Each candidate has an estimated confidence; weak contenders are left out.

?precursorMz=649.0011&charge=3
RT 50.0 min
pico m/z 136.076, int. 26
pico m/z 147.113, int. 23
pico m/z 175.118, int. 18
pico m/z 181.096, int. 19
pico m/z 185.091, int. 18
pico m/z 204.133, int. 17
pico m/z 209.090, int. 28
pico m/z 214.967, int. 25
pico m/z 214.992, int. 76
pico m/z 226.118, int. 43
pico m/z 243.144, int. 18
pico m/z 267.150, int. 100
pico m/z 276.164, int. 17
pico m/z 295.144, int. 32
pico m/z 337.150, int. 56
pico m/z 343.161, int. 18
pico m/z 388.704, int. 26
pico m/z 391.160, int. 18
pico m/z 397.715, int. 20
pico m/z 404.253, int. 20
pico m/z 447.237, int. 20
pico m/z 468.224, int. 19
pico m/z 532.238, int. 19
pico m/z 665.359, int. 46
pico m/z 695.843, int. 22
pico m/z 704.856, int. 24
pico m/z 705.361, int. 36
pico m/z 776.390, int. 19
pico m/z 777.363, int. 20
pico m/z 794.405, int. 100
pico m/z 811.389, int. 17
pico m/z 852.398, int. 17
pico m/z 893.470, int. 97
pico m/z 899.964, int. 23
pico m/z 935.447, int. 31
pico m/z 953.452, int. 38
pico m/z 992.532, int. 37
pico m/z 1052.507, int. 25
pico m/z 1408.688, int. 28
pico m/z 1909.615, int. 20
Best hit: FFNKPSMTVVENFKEK [99%]
Molecular formula: C90H137N21O25S; Monoisotopic mass: 1943.9815 Da; Precursor error: -0.0 ppm; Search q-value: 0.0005; Protein match: Exodeoxyribonuclease 1 (EXO1, P39875); Position in protein: 447-462; Neutral mass: 1943.981 Da
Peaks accounted for: 147.113 is y1 | 185.091 is int. PS | 243.144 is int. NK | 267.150 is a2 | 276.164 is y4^2 | 295.144 is b2 | 343.161 is int. VEN | 388.704 is y6-H2O^2 | 391.160 is int. ENF | 404.253 is y3 | 447.237 is y7^2 | 468.224 is b8-H2O^2 | 665.359 is y5 | 695.843 is y12-H2O^2 | 704.856 is y12^2 | 705.361 is y12^2 13C | 776.390 is y6-H2O | 777.363 is y6-NH3 | 794.405 is y6 | 852.398 is b7 | 893.470 is y7 | 935.447 is b8-H2O | 953.452 is b8 | 992.532 is y8 | 1052.507 is b9 | 1408.688 is y12

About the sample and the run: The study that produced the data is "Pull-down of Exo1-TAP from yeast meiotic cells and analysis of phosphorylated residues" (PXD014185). Biological source: Saccharomyces cerevisiae. Experimental condition: strain: VBD2070; material: meiotic cells; genotype: ndt80 deletion, Exo1-TAP, inducible CDC5; treatment: CDC5 induction; time: 8 h 15 min in meiosis (1 h 15 min after CDC5 induction); medium: sporulation medium; extract: Exo1-TAP pull-down, excised gel band. The proteins were cleaved with trypsin. Instrument: Q Exactive HF-X; fragmentation: HCD.